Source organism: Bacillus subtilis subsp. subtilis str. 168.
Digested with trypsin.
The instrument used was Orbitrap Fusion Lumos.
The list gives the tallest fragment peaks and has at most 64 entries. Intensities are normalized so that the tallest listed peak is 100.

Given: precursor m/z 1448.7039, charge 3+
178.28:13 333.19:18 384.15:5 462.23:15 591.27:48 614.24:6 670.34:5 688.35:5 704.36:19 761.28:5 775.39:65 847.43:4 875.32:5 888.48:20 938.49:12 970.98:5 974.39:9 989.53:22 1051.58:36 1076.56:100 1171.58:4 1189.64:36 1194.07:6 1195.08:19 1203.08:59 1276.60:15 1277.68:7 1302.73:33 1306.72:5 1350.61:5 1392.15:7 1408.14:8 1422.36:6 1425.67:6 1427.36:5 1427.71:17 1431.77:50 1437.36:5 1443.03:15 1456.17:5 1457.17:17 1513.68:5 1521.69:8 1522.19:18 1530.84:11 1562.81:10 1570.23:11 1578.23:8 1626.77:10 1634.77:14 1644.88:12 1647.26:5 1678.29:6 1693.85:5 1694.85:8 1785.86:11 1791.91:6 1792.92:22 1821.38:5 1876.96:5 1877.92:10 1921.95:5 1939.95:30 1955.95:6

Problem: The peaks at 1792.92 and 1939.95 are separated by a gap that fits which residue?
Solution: They sit 147.03 apart, and that matches methionine (M) with oxidation (residue mass 147.04).

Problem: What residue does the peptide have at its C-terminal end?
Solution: R = arginine.

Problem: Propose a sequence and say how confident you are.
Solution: TTDVTGIIHLPEGVEMVM[Oxidation]PGDNTEM[Oxidation]NVELISTIAIEEGTR (99%)

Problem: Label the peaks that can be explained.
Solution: y10 (1076.56); y7 (775.39); y22(2+) (1203.08); y13 (1431.77); y5 (591.27); b10 (1051.58); y11 (1189.64); y12 (1302.73); b18 (1939.95); b17 (1792.92); y9 (989.53); y8 (888.48); y6 (704.36); y3 (333.19); b28(2+) M+1 (1522.19); b27(2+) (1457.17); parent-64(3+) M+1 (1427.71); y23(2+) (1276.60); parent-17(3+) (1443.03); y4 (462.23); b30(2+) (1634.77); b9 (938.49); y15 (1644.88); y14 (1530.84); b15 (1562.81); b29(2+) (1578.23); b16 M+1 (1694.85); b28(2+) (1521.69); b12 (1277.68); y36-17(2+) (1955.95); b31(2+) (1678.29); y16 (1791.91); internal PGDNTE (614.24); y22-18(2+) (1194.07); b16 (1693.85); b18-18 (1921.95); b7 (688.35); b7-18 (670.34); b25(2+) (1350.61); y30(2+) (1647.26); internal PGDN (384.15); parent-64(3+) (1427.36); y26(2+) (1456.17); b16(2+) (847.43)

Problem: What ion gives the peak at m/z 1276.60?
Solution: m/z 1276.60 is assigned as y23(2+), that is, the last 23 residues (MPGDNTEMNVELISTIAIEEGTR), charge 2+.

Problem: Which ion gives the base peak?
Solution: The ion observed at m/z 1076.56 is y10. It represents the last 10 residues (STIAIEEGTR), charge 1+.

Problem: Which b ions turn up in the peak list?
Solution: b7, b9, b10, b12, b15, b16, b17, b18, b25, b27, b28, b29, b30 and b31.

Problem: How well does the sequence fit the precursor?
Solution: With a calculated m/z of 1448.7026, the error comes to +0.9 ppm.